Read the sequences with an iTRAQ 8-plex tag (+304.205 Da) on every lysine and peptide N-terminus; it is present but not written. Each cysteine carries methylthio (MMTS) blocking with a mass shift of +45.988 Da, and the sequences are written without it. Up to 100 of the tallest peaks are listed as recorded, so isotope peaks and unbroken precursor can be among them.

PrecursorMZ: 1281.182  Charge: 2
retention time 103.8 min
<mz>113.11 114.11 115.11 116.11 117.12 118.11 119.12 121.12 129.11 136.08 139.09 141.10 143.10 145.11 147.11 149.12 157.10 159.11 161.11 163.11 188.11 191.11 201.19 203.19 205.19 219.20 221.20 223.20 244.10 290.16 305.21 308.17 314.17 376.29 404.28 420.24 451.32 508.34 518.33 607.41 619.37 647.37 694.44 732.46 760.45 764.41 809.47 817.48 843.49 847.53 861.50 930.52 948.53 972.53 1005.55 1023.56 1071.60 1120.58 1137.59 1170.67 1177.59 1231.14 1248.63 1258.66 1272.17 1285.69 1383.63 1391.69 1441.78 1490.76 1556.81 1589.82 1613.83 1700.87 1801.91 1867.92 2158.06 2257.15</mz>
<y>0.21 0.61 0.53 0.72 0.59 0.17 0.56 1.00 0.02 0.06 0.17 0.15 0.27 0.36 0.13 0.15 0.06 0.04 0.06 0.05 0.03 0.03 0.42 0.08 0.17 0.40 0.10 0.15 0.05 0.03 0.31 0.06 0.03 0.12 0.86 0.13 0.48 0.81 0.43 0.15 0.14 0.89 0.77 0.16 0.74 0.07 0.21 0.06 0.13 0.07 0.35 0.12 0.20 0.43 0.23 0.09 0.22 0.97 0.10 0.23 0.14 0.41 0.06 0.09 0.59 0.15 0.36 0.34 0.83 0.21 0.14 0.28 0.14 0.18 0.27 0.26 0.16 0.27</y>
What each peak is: 451.32 y1 +K, 508.34 y2 +G, 607.41 y3 +V, 694.44 y4 +S, 809.47 y5 +D, 972.53 y6 +Y, 1071.60 y7 +V, 1170.67 y8 +V, 1285.69 y9 +D, 1441.78 y11 +GV, 1556.81 y12 +N(deam), 1613.83 y13 +G, 1700.87 y14 +S, 1801.91 y15 +T, 2158.06 y18 +NEI, 404.28 b1 +V, 518.33 b2 +N, 647.37 b3 +E, 760.45 b4 +I, 861.50 b5 +T, 948.53 b6 +S, 1005.55 b7 +G, 1120.58 b8 +N(deam), 1177.59 b9 +G, 1391.69 b11 +VD, 1490.76 b12 +V, 1589.82 b13 +V, 1867.92 b15 +YD, 843.49 b5-18, 930.52 b6-18, 1258.66 b10-18, 376.29 a1, 619.37 a3, 732.46 a4, 1272.17 p-18^2, 305.21 whole tag, 113.11 reporter ion, 114.11 reporter ion, 115.11 reporter ion, 116.11 reporter ion, 117.12 reporter ion, 118.11 reporter ion, 119.12 reporter ion
Hits:
1) VNEITSGN(deam)GVDVVYDSVGK (confidence 0.99)
Explained intensity: 74% | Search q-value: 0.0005 | Neutral mass: 2560.349 Da

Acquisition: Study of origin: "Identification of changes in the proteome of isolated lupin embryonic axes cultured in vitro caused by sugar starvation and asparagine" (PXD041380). The study's record names Lupinus albus and Lupinus mutabilis. The study asks how sugar starvation and asparagine feeding change the proteome of lupin embryonic axes, with a focus on lipid breakdown, peroxisomes and autophagy. Embryonic axes of white lupin and Andean lupin were isolated from imbibed seeds and cultured for 96 h in the dark on Heller medium with or without 60 mM sucrose, each with or without 35 mM asparagine. Proteins were compared by multiplexed iTRAQ labelling in three independent experiments. The sample: material: embryonic axes; time: 96 h in vitro culture; medium: Heller medium. Enzyme used for proteolysis: trypsin. These spectra were measured on Q Exactive.